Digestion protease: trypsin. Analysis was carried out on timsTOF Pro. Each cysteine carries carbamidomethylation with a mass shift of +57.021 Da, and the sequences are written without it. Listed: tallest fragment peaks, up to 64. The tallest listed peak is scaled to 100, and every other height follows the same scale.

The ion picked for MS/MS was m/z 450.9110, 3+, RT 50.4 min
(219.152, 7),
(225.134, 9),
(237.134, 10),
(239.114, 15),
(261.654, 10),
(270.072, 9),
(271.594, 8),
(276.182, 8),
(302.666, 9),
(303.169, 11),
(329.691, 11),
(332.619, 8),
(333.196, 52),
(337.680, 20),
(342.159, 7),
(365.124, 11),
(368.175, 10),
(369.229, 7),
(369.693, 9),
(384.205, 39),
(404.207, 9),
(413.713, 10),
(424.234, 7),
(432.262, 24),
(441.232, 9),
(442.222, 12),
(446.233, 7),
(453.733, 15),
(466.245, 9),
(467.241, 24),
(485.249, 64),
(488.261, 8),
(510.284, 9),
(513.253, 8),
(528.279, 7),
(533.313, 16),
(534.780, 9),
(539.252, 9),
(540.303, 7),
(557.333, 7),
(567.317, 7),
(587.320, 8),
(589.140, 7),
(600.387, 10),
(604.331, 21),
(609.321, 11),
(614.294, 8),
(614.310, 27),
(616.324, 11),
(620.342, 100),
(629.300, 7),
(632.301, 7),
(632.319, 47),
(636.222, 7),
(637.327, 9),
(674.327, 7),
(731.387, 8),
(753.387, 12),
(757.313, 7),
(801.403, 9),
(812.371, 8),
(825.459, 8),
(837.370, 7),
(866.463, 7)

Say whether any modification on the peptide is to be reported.
Negative.

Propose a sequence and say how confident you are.
FVHTFVSTVWK
ID confidence: very strong, 99%

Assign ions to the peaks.
219.152	a2+
237.134	internal VH
239.114	internal HT
333.196	y2+
384.205	b3+
432.262	y3+
467.241	b4-H2O+
485.249	b4+
533.313	y4+
614.310	b5-H2O+
620.342	y5+
632.319	b5+
731.387	b6+
866.463	y7+